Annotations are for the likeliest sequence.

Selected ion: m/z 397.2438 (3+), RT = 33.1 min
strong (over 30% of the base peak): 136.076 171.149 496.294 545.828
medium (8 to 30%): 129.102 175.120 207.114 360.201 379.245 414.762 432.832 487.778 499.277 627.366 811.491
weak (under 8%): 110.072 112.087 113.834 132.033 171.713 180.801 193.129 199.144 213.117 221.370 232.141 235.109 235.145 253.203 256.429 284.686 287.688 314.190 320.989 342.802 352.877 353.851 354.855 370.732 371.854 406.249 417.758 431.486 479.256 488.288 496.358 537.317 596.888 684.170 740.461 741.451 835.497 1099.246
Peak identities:
y1 +R	175.120
y2 +G	232.141
y3 +Q	360.201
y6^2+ +LKR	379.245
y7^2+ +A	414.762
y8^2+ +Y	496.294
y9^2+ +V	545.828
b2 +VV	199.144
y4-NH3	499.277
y5-NH3	627.366
y5-NH3^2+	314.190
y6-NH3	740.461
y6-NH3^2+	370.732
y7-NH3	811.491
y7-NH3^2+	406.249
y8-NH3^2+	487.778
y9-NH3^2+	537.317
a2	171.149
int(YA-CO)	207.114
int(YA)	235.109
imm R-NH3	112.087
imm Y	136.076
Putative IDs:
1. VVYALKRQGR, confident
Modified residues: none | Formula: C53H92N18O13 | Monoisotopic mass: 1188.7091 Da | Mass error: +0.4 ppm | Intensity explained: 74% | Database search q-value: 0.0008 | Protein: Histone H4 (H4C1, P62805) | Taxon: Homo sapiens

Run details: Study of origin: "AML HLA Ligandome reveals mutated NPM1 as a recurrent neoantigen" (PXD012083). organism=Homo sapiens. Recorded for this sample: material: peripheral blood mononuclear cells; clinical group: acute myeloid leukemia; extract: HLA-bound peptides (immunoprecipitation). Digestion: none; peptides measured without protease treatment. Fragmentation: HCD.